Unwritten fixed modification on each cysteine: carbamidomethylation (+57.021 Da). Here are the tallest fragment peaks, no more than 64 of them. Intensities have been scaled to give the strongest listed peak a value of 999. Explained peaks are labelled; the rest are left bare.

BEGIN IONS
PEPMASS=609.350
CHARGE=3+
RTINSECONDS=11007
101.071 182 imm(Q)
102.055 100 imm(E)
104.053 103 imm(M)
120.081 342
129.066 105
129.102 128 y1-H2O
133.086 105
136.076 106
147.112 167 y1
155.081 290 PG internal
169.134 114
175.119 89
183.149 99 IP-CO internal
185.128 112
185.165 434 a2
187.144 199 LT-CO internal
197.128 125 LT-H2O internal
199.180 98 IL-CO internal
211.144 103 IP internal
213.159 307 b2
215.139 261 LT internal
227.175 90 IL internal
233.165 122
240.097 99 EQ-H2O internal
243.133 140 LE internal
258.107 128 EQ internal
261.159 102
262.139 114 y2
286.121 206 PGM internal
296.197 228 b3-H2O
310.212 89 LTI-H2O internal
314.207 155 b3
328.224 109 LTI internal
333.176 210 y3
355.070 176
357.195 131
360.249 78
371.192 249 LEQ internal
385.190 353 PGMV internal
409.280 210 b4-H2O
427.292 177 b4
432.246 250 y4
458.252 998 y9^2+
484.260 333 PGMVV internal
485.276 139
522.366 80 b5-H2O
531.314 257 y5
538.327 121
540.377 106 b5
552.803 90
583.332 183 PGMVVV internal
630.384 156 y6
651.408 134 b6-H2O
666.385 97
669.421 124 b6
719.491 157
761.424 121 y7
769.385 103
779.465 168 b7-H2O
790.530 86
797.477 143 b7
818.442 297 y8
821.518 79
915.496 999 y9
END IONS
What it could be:
- VLTILEQIPGMVVVADK as its M+1 isotope - probable
- VLTILEQ(deam)IPGMVVVADK - unlikely
Modifications: none; Calculated mass: 1824.0431 Da; Share of listed intensity explained: 79%; Bond coverage: 15 of 16; Taxon: Homo sapiens; Observed mass: 1825.028 Da (M+1 peak); Order taken from the database: V1-L2

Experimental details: In terms of species, the sample is from Homo sapiens. The sample: material: prostate tissue, FFPE radical prostatectomy; method: Super-SILAC spike-in standard, Q Exactive; extract: whole cell protein extract, FASP digest, SAX fractionation. The enzyme used for digestion was trypsin. Peptide fragmentation: HCD.